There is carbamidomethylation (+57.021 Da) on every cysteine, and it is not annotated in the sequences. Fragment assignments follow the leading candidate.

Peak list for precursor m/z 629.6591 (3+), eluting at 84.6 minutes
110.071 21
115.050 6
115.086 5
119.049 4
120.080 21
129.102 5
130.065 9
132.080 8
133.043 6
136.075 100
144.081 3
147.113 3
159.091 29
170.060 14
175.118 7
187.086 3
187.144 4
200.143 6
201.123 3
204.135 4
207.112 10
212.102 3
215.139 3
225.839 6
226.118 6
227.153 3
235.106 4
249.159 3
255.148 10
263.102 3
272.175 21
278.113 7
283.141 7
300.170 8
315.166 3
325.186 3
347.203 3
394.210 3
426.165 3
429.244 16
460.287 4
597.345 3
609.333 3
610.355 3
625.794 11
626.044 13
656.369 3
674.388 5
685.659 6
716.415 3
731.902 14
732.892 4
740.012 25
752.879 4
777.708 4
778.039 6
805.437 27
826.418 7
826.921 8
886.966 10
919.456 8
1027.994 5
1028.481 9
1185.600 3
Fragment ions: immonium H (110.071), b1 (115.050), immonium F (120.080), y1-H2O (129.102), immonium Y (136.075), y1 (147.113), y2 (204.135), int. PQ (226.118), int. FD-CO (235.106), int. FD (263.102), b2 (278.113), int. PQG (283.141), y3-NH3 (315.166), int. QVP (325.186), int. YFD (426.165), y4 (429.244), y11-NH3²⁺ (609.333), y6 (656.369), y12²⁺ (674.388), y13²⁺ (731.902), y14²⁺ (805.437), y15²⁺ (886.966)
Assignment: [+43.0058]-AYFDLQTHVIQVPQGK
Certainty: 85%
Modifications: carbamylation on the N-terminus | Chemical formula: C86H131N23O25 | Matched intensity: 48% | Bonds covered: 8 of 15 | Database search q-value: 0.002 | Source protein: PHD finger protein 10 (PHF10, Q8WUB8) | Position in protein: 224-239 | Taxon: Homo sapiens | Order not fixed by the main ion series: L5-I10, Q11-V12, P13-Q14

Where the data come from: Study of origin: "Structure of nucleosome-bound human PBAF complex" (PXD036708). Sample: Homo sapiens. Recorded for this sample: strain: Expi293F; material: purified recombinant PBAF complex bound to acetylated nucleosome; treatment: DSS cross-linking with ADP-BeF3. Digested with trypsin. The fragmentation method was HCD, and the measurements were made on Q Exactive.